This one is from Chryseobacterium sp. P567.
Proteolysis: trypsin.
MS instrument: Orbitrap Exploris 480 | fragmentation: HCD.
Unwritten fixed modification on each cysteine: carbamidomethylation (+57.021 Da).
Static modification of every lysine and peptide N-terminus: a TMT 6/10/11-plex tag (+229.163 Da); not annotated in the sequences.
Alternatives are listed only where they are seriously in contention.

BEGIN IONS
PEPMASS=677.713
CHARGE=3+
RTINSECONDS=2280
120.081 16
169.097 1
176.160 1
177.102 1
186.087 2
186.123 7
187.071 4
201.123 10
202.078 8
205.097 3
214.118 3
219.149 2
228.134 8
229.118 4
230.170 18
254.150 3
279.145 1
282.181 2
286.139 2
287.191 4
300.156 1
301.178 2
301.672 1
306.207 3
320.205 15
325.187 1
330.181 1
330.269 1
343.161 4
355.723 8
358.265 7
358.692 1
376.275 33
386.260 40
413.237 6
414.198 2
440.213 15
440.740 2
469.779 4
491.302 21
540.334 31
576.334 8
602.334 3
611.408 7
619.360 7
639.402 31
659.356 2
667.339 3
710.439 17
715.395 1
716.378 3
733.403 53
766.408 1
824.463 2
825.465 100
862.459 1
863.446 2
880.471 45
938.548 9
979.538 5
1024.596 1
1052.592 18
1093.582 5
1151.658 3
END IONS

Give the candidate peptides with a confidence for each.
GVPGVADINVFGGQDK (near certain, 99%)

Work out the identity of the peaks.
120.081 (F immonium); 177.102 (int(FG-CO)); 186.087 (int(GQ)); 186.123 (int(NV-CO)); 187.071 (int(AD)); 201.123 (int(DI-CO)); 205.097 (int(FG)); 214.118 (int(NV)); 228.134 (int(IN)); 229.118 (int(DI)); 230.170 (whole tag); 254.150 (int(VPG)); 286.139 (int(VAD)); 287.191 (b1); 300.156 (int(ADI)); 301.178 (y3-H2O++); 301.672 (y3-NH3++); 325.187 (int(PGVA)); 330.181 (y4-NH3++); 343.161 (int(DIN)); 358.265 (a2); 358.692 (y5-NH3++); 376.275 (y1); 386.260 (b2); 414.198 (int(ADIN)); 440.213 (int(PGVAD)); 440.740 (y6++); 491.302 (y2); 540.334 (b4); 602.334 (y3-NH3); 611.408 (a5); 619.360 (y3); 639.402 (b5); 659.356 (y4-NH3); 710.439 (b6); 715.395 (y5-H2O); 716.378 (y5-NH3); 733.403 (y5); 766.408 (y13-NH3++); 825.465 (b7); 862.459 (y6-H2O); 863.446 (y6-NH3); 880.471 (y6); 938.548 (b8); 979.538 (y7); 1024.596 (a9); 1052.592 (b9); 1093.582 (y8); 1151.658 (b10)

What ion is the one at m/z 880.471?
At m/z 880.471 the ion is y6, which denotes the last 6 residues (FGGQDK), charge 1+.